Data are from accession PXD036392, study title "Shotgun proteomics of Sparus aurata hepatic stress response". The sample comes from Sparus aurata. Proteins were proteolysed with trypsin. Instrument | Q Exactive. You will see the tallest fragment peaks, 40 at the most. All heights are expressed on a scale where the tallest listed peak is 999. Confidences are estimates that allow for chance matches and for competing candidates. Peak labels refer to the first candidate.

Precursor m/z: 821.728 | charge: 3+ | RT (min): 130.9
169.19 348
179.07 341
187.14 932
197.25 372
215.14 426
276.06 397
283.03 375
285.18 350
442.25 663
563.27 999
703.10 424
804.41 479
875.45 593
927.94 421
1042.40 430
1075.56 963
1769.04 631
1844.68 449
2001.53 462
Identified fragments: y(5) 563.27, y(7) 804.41, y(8) 875.45, y(10) 1075.56, b(2) 215.14, a(2) 187.14, internal-C(+57.02)D 276.06
ID: TINPTDGMAIC(+57.02)DVSLAQISDVDK, 0.60